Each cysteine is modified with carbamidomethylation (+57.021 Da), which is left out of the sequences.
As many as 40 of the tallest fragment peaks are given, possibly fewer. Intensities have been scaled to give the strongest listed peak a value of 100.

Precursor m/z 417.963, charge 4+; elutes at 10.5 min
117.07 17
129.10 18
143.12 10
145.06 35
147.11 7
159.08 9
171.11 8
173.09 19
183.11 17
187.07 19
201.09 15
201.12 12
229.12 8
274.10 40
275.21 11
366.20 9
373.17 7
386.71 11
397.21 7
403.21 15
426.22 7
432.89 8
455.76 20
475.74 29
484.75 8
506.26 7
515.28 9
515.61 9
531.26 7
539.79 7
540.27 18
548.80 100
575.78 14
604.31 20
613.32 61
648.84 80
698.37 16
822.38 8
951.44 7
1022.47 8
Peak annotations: y(1)+ +K 147.11 | y(2)+ +K 275.21 | y(8)++ 455.76 | y(10)++ +GE 548.80 | y(10)+++ 366.20 | y(11)++ +E 613.32 | y(12)++ +A 648.84 | y(12)+++ 432.89 | y(13)++ +V 698.37 | b(2)+ +SG 145.06 | b(3)+ +E 274.10 | b(4)+ +V 373.17 | y(1)-H2O+ 129.10 | y(10)-H2O++ 539.79 | y(11)-H2O++ 604.31 | a(2)+ 117.07 | internal VA-CO 143.12 | internal GE-CO 159.08 | internal VA 171.11 | internal AE-CO 173.09 | internal GE 187.07 | internal AE 201.09 | internal EV-CO 201.12 | internal EV 229.12
Suggested sequence: SGEVAEGEARSPSHKK - 99%
Formula: C68H113N23O26; Share of listed intensity explained: 75%; From protein: E3 SUMO-protein ligase CBX4 (CBX4, O00257); Protein's organism: Homo sapiens; Precursor neutral mass: 1667.823 Da; Order taken from the database: S1-G2, G7-E8, A9-H14

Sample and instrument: Species of origin: Homo sapiens. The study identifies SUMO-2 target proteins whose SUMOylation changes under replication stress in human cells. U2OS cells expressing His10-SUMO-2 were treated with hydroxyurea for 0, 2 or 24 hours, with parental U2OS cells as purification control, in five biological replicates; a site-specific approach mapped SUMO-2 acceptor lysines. Sample conditions: strain: U2OS; extract: His10-SUMO-2 conjugate purification (denaturing). Cleaved with trypsin. For these spectra the fragmentation method was HCD.